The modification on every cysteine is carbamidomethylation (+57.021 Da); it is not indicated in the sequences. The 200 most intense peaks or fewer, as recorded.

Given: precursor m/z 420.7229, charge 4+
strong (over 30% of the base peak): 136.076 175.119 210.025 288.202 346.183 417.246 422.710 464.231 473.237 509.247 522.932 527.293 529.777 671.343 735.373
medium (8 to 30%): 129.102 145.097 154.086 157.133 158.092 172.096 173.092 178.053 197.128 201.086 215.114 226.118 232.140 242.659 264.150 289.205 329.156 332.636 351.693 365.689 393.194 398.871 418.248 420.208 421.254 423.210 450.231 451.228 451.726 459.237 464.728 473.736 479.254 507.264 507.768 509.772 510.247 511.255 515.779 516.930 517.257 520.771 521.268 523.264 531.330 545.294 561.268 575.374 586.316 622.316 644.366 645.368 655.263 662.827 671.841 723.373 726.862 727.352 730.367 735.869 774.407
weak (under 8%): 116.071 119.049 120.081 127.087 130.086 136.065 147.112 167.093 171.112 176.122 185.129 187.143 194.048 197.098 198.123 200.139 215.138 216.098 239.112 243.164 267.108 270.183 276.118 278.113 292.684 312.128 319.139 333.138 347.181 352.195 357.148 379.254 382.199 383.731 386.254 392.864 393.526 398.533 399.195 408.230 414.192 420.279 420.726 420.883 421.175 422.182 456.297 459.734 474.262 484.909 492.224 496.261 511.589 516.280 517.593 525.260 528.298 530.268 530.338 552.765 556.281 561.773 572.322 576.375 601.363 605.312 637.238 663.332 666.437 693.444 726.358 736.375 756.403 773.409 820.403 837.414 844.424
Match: IPQNRPHNTLYNGR
Reliability: firm
Other possibilities: nothing close
Modifications: none
Chemical formula: C72H114N26O21
Theoretical neutral mass: 1678.8652 Da
Error: -1.6 ppm
Explained intensity: 37%
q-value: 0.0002
From protein: glycerophosphodiester phosphodiesterase (RAM_46605, A0A9R0UEA7)
Precursor neutral mass: 1678.862 Da
Stretches of unproven order: N4-H7
Ion assignments: 509.247 (y4) | 136.076 (imm Y) | 346.183 (y3) | 735.373 (y12 2+) | 175.119 (y1) | 529.777 (b9 2+) | 671.343 (y11 2+) | 522.932 (y13 3+) | 735.869 (y12 2+ isotope) | 671.841 (y11 2+ isotope) | 232.140 (y2) | 726.862 (y12-NH3 2+) | 479.254 (b8 2+) | 523.264 (y13 3+ isotope) | 510.247 (y4 isotope) | 520.771 (b9-H2O 2+) | 158.092 (y1-NH3) | 723.373 (y6) | 521.268 (b9-H2O 2+ isotope) | 662.827 (y11-NH3 2+) | 329.156 (y3-NH3) | 586.316 (b10 2+) | 215.114 (y2-NH3) | 663.332 (y11-NH3 2+ isotope) | 837.414 (y7) | 726.358 (y12-H2O 2+) | 496.261 (int. PQNR) | 736.375 (y12 2+ 2nd isotope) | 420.726 (prec 4+) | 492.224 (y4-NH3) | 820.403 (y7-NH3) | 176.122 (y1 isotope)

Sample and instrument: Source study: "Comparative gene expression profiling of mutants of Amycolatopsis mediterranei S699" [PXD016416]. Taxonomy: Amycolatopsis mediterranei S699. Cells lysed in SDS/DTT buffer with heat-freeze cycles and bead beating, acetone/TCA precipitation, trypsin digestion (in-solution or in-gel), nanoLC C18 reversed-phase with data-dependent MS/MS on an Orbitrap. Recorded for this sample: material: cells. Digestion enzyme: trypsin. Recorded on Q Exactive.